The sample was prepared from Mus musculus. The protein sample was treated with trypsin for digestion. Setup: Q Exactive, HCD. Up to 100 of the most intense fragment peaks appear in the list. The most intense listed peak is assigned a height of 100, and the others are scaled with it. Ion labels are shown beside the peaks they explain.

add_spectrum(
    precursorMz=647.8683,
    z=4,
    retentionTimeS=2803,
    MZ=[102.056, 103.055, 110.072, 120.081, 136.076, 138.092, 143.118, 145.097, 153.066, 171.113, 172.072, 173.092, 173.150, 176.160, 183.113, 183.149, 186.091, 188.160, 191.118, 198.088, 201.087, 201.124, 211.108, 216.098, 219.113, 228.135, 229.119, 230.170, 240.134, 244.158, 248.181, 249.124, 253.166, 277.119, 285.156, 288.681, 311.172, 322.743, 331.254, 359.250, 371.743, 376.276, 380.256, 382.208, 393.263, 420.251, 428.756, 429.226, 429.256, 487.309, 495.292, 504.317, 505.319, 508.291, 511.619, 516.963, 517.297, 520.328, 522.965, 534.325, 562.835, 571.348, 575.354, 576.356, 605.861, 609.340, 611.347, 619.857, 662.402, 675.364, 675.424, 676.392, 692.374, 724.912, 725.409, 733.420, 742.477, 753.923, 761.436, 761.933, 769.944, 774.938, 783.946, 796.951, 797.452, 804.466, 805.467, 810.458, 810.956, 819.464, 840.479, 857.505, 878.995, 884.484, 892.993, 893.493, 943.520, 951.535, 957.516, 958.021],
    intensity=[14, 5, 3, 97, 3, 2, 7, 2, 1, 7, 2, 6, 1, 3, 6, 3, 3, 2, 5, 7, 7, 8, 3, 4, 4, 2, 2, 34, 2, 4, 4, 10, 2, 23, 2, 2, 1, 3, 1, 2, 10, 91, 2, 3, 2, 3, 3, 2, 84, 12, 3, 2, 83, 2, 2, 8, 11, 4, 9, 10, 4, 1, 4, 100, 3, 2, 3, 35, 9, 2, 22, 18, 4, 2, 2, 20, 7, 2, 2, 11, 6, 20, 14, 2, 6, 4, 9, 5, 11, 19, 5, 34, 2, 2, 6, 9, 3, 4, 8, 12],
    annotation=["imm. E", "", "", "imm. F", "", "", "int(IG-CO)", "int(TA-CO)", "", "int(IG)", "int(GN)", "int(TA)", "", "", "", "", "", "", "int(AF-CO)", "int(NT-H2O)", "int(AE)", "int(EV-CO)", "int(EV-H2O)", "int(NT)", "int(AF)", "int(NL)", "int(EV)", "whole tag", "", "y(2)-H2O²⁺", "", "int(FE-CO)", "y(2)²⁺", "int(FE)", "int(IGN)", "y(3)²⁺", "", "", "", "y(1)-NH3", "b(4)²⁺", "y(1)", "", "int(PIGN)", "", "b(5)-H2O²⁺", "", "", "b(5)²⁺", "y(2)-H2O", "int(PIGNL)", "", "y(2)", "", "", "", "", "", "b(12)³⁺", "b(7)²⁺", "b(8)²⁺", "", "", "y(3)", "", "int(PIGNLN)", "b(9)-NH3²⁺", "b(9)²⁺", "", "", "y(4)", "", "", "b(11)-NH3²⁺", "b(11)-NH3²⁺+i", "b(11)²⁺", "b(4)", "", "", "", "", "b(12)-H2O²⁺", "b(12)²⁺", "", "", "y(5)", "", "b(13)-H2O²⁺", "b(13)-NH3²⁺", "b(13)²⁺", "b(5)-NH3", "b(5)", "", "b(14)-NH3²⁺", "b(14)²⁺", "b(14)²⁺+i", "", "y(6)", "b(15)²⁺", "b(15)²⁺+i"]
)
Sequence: LRK(tmt)DDPIGNLNTAFEVAEK(tmt)
ID confidence: firm, 99%
Modifications: a TMT 6/10/11-plex tag on K3 and a TMT 6/10/11-plex tag on K19 | Share of listed intensity explained: 85% | Cleavages seen: 13 of 18 | Organism: Mus musculus